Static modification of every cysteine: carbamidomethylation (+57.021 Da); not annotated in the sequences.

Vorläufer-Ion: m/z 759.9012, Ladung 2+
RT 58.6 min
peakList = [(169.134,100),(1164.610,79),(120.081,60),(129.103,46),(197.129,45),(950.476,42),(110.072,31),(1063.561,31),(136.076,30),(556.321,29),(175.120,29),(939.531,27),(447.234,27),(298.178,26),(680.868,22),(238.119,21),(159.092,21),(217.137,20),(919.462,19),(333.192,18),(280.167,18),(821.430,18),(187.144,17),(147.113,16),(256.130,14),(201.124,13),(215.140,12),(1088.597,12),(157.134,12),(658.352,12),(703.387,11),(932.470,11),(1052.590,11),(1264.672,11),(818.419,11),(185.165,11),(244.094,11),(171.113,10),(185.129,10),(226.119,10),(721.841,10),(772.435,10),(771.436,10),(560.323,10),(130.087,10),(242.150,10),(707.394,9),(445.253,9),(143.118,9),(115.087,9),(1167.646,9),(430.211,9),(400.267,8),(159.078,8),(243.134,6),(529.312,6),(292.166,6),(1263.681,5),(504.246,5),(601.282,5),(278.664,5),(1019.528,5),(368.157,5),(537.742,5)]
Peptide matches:
* GTPVTIENFLNWK | 99%
Modifications: none | Precursor error: +0.0 ppm | Matched intensity: 45% | Species: Homo sapiens | Observed mass: 1517.788 Da
What each peak is: 120.081 immonium F; 129.103 y1-H2O; 130.087 y1-NH3; 147.113 y1; 159.078 b2; 159.092 immonium W; 238.119 b3-H2O; 256.130 b3; 280.167 internal TPV-H2O; 298.178 internal TPV; 333.192 y2; 430.211 y3-NH3; 447.234 y3; 504.246 internal IENF; 560.323 y4; 680.868 y11++; 707.394 y5; 821.430 y6; 932.470 y7-H2O; 950.476 y7; 1063.561 y8; 1164.610 y9; 1263.681 y10

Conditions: Species: Homo sapiens. Dissociation method: HCD.